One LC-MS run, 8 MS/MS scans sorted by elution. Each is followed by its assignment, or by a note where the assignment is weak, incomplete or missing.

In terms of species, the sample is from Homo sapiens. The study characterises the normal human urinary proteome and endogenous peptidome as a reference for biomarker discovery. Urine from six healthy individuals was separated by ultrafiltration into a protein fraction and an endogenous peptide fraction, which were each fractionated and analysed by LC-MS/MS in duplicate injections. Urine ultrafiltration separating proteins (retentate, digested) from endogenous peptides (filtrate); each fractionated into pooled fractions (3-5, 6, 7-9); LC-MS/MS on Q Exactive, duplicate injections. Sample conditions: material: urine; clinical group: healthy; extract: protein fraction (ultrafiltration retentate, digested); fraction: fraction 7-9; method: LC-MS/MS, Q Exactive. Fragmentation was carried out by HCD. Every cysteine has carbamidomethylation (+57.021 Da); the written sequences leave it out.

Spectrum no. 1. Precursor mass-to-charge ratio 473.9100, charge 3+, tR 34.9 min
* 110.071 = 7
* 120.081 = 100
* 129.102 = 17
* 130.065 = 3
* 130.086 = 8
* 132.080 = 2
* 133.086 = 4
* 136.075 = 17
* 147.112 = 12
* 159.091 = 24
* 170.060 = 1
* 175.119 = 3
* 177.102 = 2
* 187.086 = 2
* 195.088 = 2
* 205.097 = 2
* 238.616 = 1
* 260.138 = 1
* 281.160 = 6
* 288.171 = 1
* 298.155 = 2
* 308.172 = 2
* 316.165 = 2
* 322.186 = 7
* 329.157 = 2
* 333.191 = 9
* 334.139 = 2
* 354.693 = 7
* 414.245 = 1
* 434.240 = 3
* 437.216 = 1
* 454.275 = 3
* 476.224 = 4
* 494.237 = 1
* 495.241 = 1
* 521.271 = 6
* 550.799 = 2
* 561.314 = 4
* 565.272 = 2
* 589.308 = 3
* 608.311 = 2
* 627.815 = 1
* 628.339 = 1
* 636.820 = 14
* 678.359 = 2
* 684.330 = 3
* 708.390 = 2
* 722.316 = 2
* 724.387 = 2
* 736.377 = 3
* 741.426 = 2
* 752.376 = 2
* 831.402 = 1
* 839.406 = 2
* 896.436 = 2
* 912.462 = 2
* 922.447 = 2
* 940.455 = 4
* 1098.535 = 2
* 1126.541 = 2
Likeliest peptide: FGDRIFYSTWK
Posterior probability: 90%
Marked peaks:
immonium F	120.081
immonium W	159.091
y1-H2O	129.102
immonium Y	136.075
y10++	636.820
y1	147.112
y2	333.191
y1-NH3	130.086
y4	521.271
a5	561.314
b4	476.224
b5	589.308
b6	736.377
y5	684.330
y3	434.240
y9++	608.311
GDR internal	329.157
a2	177.102
y2-NH3	316.165
y8++	550.799
b2	205.097
b2-H2O	187.086
y6	831.402
b4++	238.616
y10-H2O++	627.815

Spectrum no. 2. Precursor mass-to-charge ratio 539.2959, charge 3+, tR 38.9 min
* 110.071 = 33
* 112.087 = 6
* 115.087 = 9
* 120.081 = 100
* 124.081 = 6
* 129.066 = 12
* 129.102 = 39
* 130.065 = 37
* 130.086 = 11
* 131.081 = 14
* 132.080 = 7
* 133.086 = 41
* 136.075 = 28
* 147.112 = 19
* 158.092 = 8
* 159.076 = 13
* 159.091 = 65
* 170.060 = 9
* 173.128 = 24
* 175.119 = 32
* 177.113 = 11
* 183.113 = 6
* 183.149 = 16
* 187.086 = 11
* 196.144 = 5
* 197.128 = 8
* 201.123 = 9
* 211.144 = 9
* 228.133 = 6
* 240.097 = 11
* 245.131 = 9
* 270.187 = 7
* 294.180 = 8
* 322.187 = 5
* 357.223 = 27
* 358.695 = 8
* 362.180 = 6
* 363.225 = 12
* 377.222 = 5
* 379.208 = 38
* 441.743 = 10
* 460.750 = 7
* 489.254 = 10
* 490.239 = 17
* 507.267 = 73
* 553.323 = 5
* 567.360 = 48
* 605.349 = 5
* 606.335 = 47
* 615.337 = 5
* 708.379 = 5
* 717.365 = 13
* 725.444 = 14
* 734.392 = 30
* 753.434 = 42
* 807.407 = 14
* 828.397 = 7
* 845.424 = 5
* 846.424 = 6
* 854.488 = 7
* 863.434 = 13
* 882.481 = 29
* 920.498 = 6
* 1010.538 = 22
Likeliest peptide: SLRPLWEQVQGFR
Posterior probability: 99%
Marked peaks:
immonium F	120.081
y4	507.267
immonium W	159.091
b5	567.360
y5	606.335
b6	753.434
y3	379.208
y1	175.119
y6	734.392
b7	882.481
b3	357.223
a2	173.128
b8	1010.538
y4-NH3	490.239
PL-CO internal	183.149
a6	725.444
y7	863.434
y6-NH3	717.365
b7++	441.743
y4-H2O	489.254
b2	201.123
PL internal	211.144
y1-NH3	158.092
a7	854.488
QV internal	228.133
immonium R-NH3	112.087
y3-NH3	362.180
b2-H2O	183.113
b6++	377.222
y7-H2O	845.424
y2	322.187
y11++	708.379
RPLW internal	553.323

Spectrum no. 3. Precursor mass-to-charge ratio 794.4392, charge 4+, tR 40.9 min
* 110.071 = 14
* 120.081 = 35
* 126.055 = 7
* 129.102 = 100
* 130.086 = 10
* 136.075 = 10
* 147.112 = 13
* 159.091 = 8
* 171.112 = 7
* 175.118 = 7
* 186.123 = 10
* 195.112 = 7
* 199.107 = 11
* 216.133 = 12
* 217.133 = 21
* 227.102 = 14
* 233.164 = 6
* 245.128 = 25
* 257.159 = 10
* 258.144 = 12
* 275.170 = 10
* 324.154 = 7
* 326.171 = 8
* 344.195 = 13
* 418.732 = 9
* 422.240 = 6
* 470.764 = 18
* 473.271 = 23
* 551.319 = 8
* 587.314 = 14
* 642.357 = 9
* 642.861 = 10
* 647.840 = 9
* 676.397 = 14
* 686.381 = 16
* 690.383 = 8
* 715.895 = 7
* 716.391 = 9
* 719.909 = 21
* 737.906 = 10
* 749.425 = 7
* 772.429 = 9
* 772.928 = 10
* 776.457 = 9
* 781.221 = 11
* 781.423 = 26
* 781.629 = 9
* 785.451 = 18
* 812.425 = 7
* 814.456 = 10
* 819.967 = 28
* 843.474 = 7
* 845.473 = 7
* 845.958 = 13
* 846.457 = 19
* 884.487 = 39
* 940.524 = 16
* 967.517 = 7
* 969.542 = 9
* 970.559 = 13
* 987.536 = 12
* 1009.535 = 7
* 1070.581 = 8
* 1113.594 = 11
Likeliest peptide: SKLQELHLSSNGLESLSPEFLRPVPQLR
Posterior probability: 90%
Marked peaks:
y15++	884.487
immonium F	120.081
y14++	819.967
y12++	719.909
immonium H	110.071
y11++	676.397
b2	216.133
b2-NH3	199.107
y20++	1113.594
y4++	257.159
b12++	647.840
y17++	969.542
y13++	776.457
b7++	418.732
y1	175.118
b15++	812.425
PVPQ internal	422.240

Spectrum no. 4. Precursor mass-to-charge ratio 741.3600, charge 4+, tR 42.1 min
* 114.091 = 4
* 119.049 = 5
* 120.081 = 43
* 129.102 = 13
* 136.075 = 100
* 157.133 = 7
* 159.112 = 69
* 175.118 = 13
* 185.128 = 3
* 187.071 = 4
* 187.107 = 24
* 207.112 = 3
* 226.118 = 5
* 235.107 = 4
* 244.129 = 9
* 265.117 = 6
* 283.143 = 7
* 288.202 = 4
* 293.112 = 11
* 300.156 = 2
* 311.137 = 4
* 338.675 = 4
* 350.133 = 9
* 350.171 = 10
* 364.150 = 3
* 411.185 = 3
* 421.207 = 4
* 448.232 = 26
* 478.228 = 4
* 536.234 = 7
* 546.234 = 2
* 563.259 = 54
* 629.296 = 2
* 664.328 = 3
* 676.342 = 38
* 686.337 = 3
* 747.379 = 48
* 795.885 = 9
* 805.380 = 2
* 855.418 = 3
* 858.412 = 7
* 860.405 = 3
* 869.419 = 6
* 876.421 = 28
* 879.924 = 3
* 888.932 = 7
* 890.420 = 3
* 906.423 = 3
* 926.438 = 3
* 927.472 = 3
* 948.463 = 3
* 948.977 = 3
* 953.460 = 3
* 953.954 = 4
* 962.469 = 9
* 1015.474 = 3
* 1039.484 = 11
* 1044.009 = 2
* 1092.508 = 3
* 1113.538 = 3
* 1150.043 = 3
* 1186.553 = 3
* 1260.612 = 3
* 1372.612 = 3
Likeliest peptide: SVYADKPETTKEQLGEFYEALDCLR
Posterior probability: 99%
Marked peaks:
immonium Y	136.075
a2	159.112
y4	563.259
y6	747.379
immonium F	120.081
y5	676.342
y7	876.421
y3	448.232
b2	187.107
y1	175.118
YE internal	293.112
y8	1039.484
b3	350.171
b17++	962.469
YAD internal	350.133
DK internal	244.129
FY-CO internal	283.143
b16++	888.932
y7-H2O	858.412
b5	536.234
AL-CO internal	157.133
YE-CO internal	265.117
y2	288.202
y5++	338.675
b4	421.207
YADK internal	478.228
b17-NH3++	953.954
AD internal	187.071
YA internal	235.107
FY internal	311.137
YA-CO internal	207.112
AL internal	185.128
y19++	1150.043
b16-H2O++	879.924
y11	1372.612
YEA internal	364.150
b8	890.420
y9	1186.553
b17-H2O++	953.460
PETTKE internal	686.337
b6	664.328
b10	1092.508
y4-NH3	546.234
LGE internal	300.156

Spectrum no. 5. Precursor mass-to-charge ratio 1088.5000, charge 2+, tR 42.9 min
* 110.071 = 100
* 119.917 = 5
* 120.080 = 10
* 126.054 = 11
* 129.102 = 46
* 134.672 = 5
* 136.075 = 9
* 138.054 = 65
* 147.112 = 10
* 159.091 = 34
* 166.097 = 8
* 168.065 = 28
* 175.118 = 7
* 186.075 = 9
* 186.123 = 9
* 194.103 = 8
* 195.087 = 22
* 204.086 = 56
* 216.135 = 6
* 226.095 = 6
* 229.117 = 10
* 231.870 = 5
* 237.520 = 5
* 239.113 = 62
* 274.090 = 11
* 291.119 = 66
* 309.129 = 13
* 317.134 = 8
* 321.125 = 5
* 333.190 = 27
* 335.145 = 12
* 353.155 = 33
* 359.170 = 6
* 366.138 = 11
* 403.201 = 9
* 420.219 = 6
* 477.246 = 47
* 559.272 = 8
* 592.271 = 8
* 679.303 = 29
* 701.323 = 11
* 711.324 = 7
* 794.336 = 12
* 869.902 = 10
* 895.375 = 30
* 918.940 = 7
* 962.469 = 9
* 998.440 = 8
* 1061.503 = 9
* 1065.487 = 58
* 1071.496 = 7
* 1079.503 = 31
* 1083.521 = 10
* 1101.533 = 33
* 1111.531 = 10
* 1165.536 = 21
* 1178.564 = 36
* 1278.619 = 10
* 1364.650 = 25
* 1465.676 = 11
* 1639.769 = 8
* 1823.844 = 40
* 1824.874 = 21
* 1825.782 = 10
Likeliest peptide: HTNPFNTWIGLTDSDGSWK
Posterior probability: 90%
Marked peaks:
immonium H	110.071
b2	239.113
y10	1065.487
y4	477.246
y1-H2O	129.102
y16	1823.844
y11	1178.564
immonium W	159.091
b3	353.155
p-H2O++	1079.503
y8	895.375
y6	679.303
y2	333.190
y12	1364.650
b3-H2O	335.145
y7	794.336
y13	1465.676
b16-H2O++	869.902
b9	1111.531
immonium F	120.080
y1	147.112
b17-H2O	1825.782
y3-NH3	403.201
y5	592.271
b8	998.440
b6	711.324
NPF internal	359.170
y3	420.219

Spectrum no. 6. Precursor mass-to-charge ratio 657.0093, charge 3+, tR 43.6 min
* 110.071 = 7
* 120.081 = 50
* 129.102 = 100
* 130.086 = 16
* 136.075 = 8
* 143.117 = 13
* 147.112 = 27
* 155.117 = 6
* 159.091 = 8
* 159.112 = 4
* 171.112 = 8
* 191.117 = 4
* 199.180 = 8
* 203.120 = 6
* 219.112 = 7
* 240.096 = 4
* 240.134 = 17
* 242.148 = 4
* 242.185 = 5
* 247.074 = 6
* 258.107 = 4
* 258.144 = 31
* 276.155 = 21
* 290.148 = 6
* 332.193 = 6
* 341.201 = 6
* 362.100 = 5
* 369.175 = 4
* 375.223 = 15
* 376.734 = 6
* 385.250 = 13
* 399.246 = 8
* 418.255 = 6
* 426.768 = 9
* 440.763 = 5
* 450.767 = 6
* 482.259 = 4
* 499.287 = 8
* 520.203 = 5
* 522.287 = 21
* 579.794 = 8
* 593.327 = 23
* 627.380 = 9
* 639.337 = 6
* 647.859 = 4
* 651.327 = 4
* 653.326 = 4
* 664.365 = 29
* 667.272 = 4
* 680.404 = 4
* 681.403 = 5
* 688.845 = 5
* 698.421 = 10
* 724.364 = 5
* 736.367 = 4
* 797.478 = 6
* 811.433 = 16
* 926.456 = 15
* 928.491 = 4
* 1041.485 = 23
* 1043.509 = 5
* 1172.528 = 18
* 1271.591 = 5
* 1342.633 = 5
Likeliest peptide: KEQLKAVMDDFAAFVEK
Posterior probability: 99%
Marked peaks:
y1-H2O	129.102
immonium F	120.081
b2	258.144
y6	664.365
y1	147.112
y5	593.327
y9	1041.485
y4	522.287
y2	276.155
y10	1172.528
b2-H2O	240.134
y1-NH3	130.086
y7	811.433
y3	375.223
y8	926.456
AV-CO internal	143.117
b6	698.421
b5	627.380
b4	499.287
b7++	399.246
b10++	579.794
AV internal	171.112
FA internal	219.112
FAA internal	290.148
b7	797.478
MD internal	247.074
b6-NH3++	341.201
y11	1271.591
MDD internal	362.100
y12	1342.633
LK internal	242.185
b12++	688.845
b13++	724.364
b6-H2O	680.404
p-NH3+++	651.327
EQ-H2O internal	240.096
QL internal	242.148
EQ internal	258.107
b4-NH3	482.259
b3-NH3	369.175
b11++	653.326
FA-CO internal	191.117

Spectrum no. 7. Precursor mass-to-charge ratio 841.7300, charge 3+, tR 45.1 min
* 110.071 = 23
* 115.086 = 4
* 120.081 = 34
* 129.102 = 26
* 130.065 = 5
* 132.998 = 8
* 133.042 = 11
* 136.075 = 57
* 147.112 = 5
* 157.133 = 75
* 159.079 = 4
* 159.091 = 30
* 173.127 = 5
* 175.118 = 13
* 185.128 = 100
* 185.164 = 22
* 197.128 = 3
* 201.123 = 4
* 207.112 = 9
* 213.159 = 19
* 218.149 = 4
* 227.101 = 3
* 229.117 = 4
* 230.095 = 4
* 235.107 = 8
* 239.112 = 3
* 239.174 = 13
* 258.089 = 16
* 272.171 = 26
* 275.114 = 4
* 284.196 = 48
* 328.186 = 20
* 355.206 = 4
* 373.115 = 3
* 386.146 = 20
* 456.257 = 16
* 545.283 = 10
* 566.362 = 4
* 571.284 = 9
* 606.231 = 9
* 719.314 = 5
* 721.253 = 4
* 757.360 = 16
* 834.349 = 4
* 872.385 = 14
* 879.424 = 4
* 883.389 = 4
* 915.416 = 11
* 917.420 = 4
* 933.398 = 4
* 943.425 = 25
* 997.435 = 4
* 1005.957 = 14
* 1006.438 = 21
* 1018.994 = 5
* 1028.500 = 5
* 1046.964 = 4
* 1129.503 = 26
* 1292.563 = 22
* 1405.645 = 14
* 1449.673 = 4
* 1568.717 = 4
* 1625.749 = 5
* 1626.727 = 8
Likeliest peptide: AIVLDPCQGYLYWADWDTHAK via the M+1 peak
Posterior probability: 70%
Next best: AIVLDPCQ[+0.9840]GYLYWADWDTHAK, 20%
Marked peaks (top candidate):
b2	185.128
a2	157.133
immonium Y	136.075
b3	284.196
immonium W	159.091
y1-H2O	129.102
y9	1129.503
y8	943.425
immonium H	110.071
IV-CO internal	185.164
y10	1292.563
PCQ internal	386.146
VLD internal	328.186
IV internal	213.159
y4	456.257
PC internal	258.089
y6	757.360
y11	1405.645
y7	872.385
immonium C(cam)	133.042
PCQGY internal	606.231
y5	571.284
y13	1625.749
PCQGYL internal	719.314
y1	147.112
y3	355.206
PC-CO internal	230.095
y2	218.149
LD internal	229.117
y2-NH3	201.123
y12	1568.717
y16-NH3++	997.435
TH internal	239.112
DPC internal	373.115

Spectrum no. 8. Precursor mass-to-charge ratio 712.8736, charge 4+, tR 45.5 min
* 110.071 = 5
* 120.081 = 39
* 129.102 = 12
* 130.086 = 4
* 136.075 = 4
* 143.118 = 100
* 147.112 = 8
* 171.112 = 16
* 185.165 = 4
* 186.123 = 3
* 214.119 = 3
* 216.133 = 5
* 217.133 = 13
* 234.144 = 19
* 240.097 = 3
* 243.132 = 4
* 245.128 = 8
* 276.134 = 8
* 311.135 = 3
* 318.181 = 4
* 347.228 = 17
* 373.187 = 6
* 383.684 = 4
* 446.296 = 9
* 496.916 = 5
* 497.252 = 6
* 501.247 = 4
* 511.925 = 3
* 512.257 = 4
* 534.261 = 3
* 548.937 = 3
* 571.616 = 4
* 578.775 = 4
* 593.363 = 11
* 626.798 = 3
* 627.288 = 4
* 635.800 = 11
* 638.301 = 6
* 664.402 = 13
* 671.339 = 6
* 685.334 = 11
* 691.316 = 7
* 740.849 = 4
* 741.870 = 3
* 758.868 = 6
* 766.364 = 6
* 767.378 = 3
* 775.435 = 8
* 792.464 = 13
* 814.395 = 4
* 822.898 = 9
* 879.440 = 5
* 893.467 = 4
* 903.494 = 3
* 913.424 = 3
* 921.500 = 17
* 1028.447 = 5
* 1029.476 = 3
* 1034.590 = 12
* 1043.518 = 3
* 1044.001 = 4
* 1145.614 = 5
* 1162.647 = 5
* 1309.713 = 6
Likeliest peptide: GIPFQQHQFDKNVFQLEQAFVLSK
Posterior probability: 99%
Marked peaks:
a2	143.118
immonium F	120.081
y2	234.144
y3	347.228
y8	921.500
b2	171.112
y6	664.402
PF-CO internal	217.133
y7	792.464
y1-H2O	129.102
y9	1034.590
y5	593.363
y4	446.296
FQ internal	276.134
y1	147.112
PF internal	245.128
y7-NH3	775.435
PFQ internal	373.187
PFQQHQ internal	766.364
y11	1309.713
PFQQH internal	638.301
immonium H	110.071
y10	1162.647
y2-H2O	216.133
y10-NH3	1145.614
y1-NH3	130.086
PFQQ internal	501.247
y22+++	893.467
LE internal	243.132
AFV internal	318.181
NV-CO internal	186.123
y8-H2O	903.494
NV internal	214.119